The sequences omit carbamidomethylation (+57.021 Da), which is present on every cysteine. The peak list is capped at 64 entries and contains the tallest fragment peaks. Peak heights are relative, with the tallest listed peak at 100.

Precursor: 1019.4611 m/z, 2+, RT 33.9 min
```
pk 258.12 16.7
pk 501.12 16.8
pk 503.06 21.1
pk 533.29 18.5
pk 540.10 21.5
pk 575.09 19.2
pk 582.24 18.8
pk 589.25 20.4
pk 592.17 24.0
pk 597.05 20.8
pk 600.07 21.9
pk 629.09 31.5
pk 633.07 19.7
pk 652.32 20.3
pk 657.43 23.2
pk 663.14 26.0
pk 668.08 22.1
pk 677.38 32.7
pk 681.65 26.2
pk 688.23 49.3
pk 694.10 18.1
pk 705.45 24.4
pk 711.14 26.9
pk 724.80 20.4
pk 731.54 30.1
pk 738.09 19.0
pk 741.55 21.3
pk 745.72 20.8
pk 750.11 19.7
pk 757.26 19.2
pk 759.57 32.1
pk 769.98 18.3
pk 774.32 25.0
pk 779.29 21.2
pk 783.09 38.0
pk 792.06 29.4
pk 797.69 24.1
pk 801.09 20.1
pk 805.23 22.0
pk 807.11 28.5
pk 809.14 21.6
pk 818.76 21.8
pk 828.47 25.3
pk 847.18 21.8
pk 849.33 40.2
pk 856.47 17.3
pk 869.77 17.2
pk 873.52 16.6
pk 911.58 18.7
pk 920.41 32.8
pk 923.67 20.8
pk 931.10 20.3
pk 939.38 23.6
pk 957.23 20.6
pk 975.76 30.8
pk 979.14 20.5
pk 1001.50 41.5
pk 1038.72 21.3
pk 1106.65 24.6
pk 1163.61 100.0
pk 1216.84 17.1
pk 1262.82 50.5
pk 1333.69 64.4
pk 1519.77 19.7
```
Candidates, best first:
* AADFNWAVGGEAGDGIDSTGK	confident, 99%
Molecular formula: C87H128N24O33 | Error: +0.0 ppm | Share of listed intensity explained: 29% | Observed mass: 2036.908 Da
Fragment matches:
```
pk 258.12 16.7 [b3]
pk 501.12 16.8 [none]
pk 503.06 21.1 [none]
pk 533.29 18.5 [none]
pk 540.10 21.5 [none]
pk 575.09 19.2 [none]
pk 582.24 18.8 [y13^2+]
pk 589.25 20.4 [none]
pk 592.17 24.0 [none]
pk 597.05 20.8 [none]
pk 600.07 21.9 [none]
pk 629.09 31.5 [none]
pk 633.07 19.7 [none]
pk 652.32 20.3 [none]
pk 657.43 23.2 [none]
pk 663.14 26.0 [none]
pk 668.08 22.1 [none]
pk 677.38 32.7 [y7]
pk 681.65 26.2 [none]
pk 688.23 49.3 [b6-NH3]
pk 694.10 18.1 [none]
pk 705.45 24.4 [b6]
pk 711.14 26.9 [none]
pk 724.80 20.4 [none]
pk 731.54 30.1 [none]
pk 738.09 19.0 [none]
pk 741.55 21.3 [none]
pk 745.72 20.8 [none]
pk 750.11 19.7 [none]
pk 757.26 19.2 [none]
pk 759.57 32.1 [none]
pk 769.98 18.3 [none]
pk 774.32 25.0 [none]
pk 779.29 21.2 [none]
pk 783.09 38.0 [none]
pk 792.06 29.4 [none]
pk 797.69 24.1 [none]
pk 801.09 20.1 [none]
pk 805.23 22.0 [none]
pk 807.11 28.5 [none]
pk 809.14 21.6 [none]
pk 818.76 21.8 [none]
pk 828.47 25.3 [none]
pk 847.18 21.8 [none]
pk 849.33 40.2 [y9]
pk 856.47 17.3 [none]
pk 869.77 17.2 [none]
pk 873.52 16.6 [none]
pk 911.58 18.7 [none]
pk 920.41 32.8 [y10]
pk 923.67 20.8 [none]
pk 931.10 20.3 [none]
pk 939.38 23.6 [none]
pk 957.23 20.6 [none]
pk 975.76 30.8 [none]
pk 979.14 20.5 [none]
pk 1001.50 41.5 [none]
pk 1038.72 21.3 [none]
pk 1106.65 24.6 [y12]
pk 1163.61 100.0 [y13]
pk 1216.84 17.1 [none]
pk 1262.82 50.5 [y14]
pk 1333.69 64.4 [y15]
pk 1519.77 19.7 [y16]
```

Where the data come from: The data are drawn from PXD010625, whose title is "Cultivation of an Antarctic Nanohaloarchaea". Sample details: run type: fraction series; organism: Candidatus Nanohaloarchaeum antarcticus with Halorubrum lacusprofundi (enrichment co-culture); material: cells (whole cell protein extract); extract: SDS-PAGE gel slice, in-gel trypsin digest; fraction: gel slice above 315 kDa. Digestion of the proteins employed trypsin. Measured on Orbitrap Fusion Lumos. Fragment tolerance: 0.5 m/z.